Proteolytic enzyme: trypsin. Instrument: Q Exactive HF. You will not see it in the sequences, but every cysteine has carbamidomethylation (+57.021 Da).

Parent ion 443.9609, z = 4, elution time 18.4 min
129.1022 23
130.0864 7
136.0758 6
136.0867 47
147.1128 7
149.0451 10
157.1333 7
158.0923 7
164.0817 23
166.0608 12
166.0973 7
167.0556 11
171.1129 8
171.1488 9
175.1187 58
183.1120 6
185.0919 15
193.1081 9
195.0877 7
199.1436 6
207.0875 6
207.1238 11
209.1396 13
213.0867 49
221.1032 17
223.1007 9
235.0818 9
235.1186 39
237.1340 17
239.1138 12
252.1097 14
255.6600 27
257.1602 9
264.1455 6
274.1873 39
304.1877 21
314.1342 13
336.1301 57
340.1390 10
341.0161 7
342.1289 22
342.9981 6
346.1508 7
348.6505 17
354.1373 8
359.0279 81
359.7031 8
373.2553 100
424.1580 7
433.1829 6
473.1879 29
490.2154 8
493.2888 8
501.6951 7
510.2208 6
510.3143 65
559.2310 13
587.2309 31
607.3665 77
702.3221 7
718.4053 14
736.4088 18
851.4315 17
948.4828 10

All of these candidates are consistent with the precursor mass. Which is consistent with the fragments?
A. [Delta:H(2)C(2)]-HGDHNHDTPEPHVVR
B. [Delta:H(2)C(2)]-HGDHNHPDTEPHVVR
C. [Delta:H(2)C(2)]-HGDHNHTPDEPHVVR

[Delta:H(2)C(2)]-HGDHNHTPDEPHVVR, option C. b and y ions matched: 13 for A, 13 for B and 15 for C.

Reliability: probable
Explained peaks: 373.2553 is y3, 607.3665 is y5, 510.3143 is y4, 175.1187 is y1, 336.1301 is b3, 213.0867 is internal-PD, 136.0867 is a1, 235.1186 is internal-PH, 274.1873 is y2, 587.2309 is b5, 473.1879 is b4, 255.6600 is y4^2, 164.0817 is b1, 342.1289 is internal-PDE, 304.1877 is y5^2, 736.4088 is y6, 221.1032 is b2, 851.4315 is y7, 237.1340 is internal-HV, 185.0919 is internal-PD-28, 718.4053 is y6-18, 252.1097 is internal-HN, 209.1396 is internal-HV-28, 314.1342 is internal-TPD, 239.1138 is internal-HT, 207.1238 is internal-PH-28, 948.4828 is y8, 257.1602 is y2-17, 171.1488 is internal-VV-28, 193.1081 is a2, 359.7031 is y6-18^2, 490.2154 is internal-HNHT, 354.1373 is b6-17^2, 493.2888 is y4-17, 424.1580 is internal-GDHN, 158.0923 is y1-17, 199.1436 is internal-VV